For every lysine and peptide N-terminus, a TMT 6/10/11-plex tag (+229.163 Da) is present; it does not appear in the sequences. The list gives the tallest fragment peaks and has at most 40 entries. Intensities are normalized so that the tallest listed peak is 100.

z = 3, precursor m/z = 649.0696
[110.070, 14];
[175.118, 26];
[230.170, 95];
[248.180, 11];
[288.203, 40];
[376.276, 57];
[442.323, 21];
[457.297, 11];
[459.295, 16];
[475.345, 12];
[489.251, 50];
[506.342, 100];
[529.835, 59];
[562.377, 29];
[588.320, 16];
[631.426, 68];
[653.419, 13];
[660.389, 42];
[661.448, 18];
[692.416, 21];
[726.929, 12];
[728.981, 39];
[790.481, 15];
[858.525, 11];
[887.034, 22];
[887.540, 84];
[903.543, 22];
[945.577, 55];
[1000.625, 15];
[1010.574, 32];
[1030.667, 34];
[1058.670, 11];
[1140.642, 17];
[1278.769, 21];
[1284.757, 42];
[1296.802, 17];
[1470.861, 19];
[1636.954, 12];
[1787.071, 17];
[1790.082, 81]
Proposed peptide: GSDVKLPEVSVK, probability 0.99
Modified residues: only the fixed ones | Monoisotopic mass: 1944.1864 Da | Precursor mass error: +0.3 ppm | Observed mass: 1944.187 Da | Stretches of unproven order: G1-D3
Fragment matches:
whole tag: 230.170
y1: 376.276
y2: 475.345
b3: 489.251
b6^2+: 529.835
y3: 562.377
b4: 588.320
y4: 661.448
b9^2+: 692.416
b10-H2O^2+: 726.929
y9^2+: 728.981
y5: 790.481
y6: 887.540
b5: 945.577
y7: 1000.625
a6: 1030.667
b6: 1058.670
b8: 1284.757
b10: 1470.861

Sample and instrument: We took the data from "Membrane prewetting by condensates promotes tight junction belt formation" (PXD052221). This sample is of Canis lupus familiaris origin. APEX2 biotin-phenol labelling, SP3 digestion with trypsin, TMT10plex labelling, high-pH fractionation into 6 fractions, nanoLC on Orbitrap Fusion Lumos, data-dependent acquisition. Sample conditions: strain: MDCK-II. Digestion was done with trypsin. The measurements were made on Orbitrap Fusion Lumos.